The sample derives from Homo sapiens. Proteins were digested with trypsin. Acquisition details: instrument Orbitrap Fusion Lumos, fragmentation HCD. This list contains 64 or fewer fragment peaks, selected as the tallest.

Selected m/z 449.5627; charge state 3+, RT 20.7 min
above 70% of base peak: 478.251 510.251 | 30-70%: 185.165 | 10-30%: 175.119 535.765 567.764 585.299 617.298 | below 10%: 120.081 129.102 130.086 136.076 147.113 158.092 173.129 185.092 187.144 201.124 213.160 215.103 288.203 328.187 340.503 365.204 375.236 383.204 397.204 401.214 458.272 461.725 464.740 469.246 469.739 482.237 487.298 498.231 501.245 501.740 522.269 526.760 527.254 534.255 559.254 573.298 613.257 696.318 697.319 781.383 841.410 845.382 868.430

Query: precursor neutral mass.
Result 1345.666 Da; calc: (m/z − 1.00728) × 3.

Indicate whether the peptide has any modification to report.
Yes (oxidation on M8).

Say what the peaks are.
y1: 175.119
y2: 288.203
y3: 375.236
y4: 522.269
y6^2: 397.204
y7^2: 461.725
y8^2: 510.251
y8^3: 340.503
y9^2: 567.764
y10^2: 617.298
b2: 213.160
b3: 328.187
y1-17: 158.092
y4-64: 458.272
y5-64: 573.298
y6-64^2: 365.204
y8-64^2: 478.251
y8-18^2: 501.245
y8-17^2: 501.740
y9-64^2: 535.765
y9-17^2: 559.254
y10-64^2: 585.299
a2: 185.165
internal SL-28: 173.129
internal SL: 201.124
internal VD: 215.103
internal PER: 383.204
internal DPER: 498.231

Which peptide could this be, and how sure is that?
- LVDPERDM(+15.99)SLR [99%]